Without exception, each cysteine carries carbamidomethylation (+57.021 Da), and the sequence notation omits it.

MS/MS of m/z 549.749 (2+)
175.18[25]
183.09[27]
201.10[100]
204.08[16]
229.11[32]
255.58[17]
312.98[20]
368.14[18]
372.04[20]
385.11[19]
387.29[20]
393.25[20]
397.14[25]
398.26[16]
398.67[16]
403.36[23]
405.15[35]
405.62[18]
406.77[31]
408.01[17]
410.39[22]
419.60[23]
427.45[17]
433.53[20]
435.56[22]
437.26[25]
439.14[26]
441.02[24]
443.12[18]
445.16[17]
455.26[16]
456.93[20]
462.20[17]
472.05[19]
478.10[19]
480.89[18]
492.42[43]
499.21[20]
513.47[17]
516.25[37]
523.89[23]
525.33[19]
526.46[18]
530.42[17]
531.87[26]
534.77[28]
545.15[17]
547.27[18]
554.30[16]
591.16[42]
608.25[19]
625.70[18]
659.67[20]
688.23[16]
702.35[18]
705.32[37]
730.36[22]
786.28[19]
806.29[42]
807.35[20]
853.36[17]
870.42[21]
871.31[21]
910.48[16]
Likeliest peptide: DLTNTM[Oxidation]MTR (tentative, 55%) / DLTNTMM[Oxidation]TR (tentative, 40%)
The site of the modification is ambiguous.
Observed mass: 1097.483 Da
Identified fragments (top candidate):
ion	m/z
y1	175.18
a2	201.10
b2	229.11
y8++	492.42
b5	545.15
y4	554.30
b7-NH3	806.29
b7-NH3 M+1	807.35
y7	870.42

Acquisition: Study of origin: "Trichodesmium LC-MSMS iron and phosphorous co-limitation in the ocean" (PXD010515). Sample origin: Trichodesmium erythraeum IMS101. Sample details: strain: IMS101. Enzyme: trypsin. The instrument was Orbitrap Fusion. The fragment scans are low resolution (about ±0.5 m/z).